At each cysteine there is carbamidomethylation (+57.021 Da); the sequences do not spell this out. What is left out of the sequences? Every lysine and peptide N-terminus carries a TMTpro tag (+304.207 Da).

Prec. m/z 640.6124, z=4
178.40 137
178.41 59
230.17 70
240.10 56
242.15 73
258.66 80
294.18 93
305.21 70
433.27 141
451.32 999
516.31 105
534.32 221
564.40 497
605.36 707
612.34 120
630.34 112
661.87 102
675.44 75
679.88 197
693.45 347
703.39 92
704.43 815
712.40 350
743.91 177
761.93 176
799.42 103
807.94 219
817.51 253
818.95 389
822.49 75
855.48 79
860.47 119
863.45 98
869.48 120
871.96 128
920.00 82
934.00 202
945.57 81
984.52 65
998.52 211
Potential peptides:
1. QTAVLQQQVTVNTEELK plus a sodium ion in place of a proton (+21.982 Da), site not determined (0.90)
Protein match: Keratin, type I cytoskeletal 20 (KRT20, P35900)
Protein's organism: Homo sapiens
Observed mass: 2558.420 Da
Labelled peaks:
- 242.15: int(LQ)
- 305.21: intact tag
- 433.27: b_1
- 451.32: y_1
- 516.31: b_2-18
- 534.32: b_2
- 564.40: y_2
- 605.36: b_3
- 630.34: y_8^2
- 675.44: y_3-18
- 679.88: y_9^2
- 693.45: y_3
- 704.43: b_4
- 743.91: y_10^2
- 799.42: y_11-17^2
- 807.94: y_11^2
- 817.51: b_5
- 863.45: y_12-17^2
- 871.96: y_12^2
- 920.00: y_13-17^2
- 945.57: b_6

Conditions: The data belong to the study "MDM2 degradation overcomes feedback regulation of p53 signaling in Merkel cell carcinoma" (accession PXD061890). organism=Homo sapiens. Digestion of the proteins employed trypsin. MS/MS on Orbitrap Fusion Lumos, fragmentation by HCD.